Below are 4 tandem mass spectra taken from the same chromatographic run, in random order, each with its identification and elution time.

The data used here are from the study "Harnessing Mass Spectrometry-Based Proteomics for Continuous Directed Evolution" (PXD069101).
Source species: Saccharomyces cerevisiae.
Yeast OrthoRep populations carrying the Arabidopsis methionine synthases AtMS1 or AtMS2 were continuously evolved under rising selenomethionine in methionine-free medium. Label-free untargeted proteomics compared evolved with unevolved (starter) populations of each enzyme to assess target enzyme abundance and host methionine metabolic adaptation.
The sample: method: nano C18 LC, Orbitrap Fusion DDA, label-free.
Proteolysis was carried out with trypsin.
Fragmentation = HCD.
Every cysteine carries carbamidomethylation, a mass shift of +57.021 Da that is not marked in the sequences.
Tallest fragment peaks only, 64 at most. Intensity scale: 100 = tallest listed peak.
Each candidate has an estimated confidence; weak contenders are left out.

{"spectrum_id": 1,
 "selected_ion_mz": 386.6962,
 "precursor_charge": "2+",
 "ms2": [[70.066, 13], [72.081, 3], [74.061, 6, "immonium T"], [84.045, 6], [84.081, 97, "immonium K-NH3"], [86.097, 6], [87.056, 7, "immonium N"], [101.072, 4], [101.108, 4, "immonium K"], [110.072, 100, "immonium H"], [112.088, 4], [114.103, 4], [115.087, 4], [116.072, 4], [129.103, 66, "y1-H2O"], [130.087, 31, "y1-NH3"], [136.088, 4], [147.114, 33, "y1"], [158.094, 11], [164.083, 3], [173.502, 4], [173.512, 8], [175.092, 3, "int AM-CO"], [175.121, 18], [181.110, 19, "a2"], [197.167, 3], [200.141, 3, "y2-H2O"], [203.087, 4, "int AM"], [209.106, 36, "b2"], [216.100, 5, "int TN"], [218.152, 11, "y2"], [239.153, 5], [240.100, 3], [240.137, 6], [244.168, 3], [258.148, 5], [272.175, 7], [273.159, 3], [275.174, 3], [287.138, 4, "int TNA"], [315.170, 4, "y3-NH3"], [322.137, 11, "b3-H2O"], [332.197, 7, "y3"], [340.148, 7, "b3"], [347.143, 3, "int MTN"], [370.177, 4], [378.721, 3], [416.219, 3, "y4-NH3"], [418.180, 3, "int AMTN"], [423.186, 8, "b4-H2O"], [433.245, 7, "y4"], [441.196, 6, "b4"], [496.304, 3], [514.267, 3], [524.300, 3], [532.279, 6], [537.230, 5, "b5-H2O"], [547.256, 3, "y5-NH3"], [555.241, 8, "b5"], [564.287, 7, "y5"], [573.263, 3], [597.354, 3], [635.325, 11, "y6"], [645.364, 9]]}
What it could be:
- HAMTNAK, confident
RT (min): 5.7

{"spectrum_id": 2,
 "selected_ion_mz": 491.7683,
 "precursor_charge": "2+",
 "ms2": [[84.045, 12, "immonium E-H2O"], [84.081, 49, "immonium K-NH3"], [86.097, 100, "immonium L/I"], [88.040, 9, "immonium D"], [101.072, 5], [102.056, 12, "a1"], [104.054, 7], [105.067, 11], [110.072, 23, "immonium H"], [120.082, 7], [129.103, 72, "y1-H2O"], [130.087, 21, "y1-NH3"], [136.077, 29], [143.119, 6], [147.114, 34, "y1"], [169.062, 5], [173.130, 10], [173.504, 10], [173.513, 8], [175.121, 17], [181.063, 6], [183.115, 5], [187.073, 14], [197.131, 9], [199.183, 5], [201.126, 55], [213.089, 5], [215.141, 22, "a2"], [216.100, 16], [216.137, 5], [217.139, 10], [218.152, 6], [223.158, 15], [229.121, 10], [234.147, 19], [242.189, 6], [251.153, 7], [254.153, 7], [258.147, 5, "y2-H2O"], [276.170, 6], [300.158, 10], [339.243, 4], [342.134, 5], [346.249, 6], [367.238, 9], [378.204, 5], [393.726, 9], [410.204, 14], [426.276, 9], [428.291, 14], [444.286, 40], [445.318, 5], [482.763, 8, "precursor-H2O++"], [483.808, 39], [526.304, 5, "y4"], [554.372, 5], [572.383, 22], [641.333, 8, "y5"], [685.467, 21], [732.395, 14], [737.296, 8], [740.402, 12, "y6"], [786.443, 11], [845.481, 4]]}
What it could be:
- EIVDHLEK, fairly confident
RT (min): 9.6

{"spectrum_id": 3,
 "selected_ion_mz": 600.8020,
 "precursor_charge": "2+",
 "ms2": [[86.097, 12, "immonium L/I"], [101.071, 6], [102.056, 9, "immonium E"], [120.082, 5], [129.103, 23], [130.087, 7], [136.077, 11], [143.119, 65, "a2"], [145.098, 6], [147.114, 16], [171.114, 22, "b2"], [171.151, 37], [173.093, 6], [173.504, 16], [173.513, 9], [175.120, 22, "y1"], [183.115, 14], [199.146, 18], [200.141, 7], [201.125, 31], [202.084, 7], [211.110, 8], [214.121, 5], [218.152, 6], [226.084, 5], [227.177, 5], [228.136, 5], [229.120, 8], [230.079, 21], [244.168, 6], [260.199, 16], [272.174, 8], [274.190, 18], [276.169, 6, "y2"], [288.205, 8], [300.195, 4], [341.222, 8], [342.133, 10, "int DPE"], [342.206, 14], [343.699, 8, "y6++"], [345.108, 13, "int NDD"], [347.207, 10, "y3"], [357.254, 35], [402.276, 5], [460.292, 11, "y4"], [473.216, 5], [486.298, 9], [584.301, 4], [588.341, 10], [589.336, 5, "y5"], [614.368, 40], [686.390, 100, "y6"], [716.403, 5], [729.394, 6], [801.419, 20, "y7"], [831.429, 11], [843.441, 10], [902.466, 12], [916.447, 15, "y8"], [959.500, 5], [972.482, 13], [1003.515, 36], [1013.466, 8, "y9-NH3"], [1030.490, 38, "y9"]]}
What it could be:
- AVNDDPELATR, confident
RT (min): 10.3

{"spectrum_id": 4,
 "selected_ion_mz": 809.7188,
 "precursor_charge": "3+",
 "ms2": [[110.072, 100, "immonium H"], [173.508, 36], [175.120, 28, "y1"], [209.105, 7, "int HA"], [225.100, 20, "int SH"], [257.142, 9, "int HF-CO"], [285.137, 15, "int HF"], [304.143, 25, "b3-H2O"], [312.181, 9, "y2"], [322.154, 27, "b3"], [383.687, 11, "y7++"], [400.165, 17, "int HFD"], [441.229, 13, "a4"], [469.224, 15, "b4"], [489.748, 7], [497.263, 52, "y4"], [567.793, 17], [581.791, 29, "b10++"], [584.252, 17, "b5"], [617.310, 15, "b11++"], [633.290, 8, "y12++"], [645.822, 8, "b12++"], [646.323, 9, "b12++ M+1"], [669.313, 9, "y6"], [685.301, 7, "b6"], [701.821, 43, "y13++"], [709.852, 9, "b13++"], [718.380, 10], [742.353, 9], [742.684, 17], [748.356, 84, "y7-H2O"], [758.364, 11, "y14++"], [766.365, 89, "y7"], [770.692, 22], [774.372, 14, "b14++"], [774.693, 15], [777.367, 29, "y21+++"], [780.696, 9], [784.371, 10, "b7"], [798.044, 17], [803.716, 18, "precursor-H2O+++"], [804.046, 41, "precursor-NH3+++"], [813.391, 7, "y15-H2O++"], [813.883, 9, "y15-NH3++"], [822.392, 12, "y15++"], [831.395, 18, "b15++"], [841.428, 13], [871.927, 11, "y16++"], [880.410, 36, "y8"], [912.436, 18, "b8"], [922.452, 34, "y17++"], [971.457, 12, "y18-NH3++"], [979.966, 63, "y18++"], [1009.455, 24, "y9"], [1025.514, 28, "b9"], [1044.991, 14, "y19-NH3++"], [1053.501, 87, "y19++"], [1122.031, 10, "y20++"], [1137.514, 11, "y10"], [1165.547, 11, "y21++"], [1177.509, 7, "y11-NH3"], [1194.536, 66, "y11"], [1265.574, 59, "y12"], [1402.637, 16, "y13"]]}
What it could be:
- PSHFDTVQLHAGQENPGDNAHR, confident
RT (min): 11.2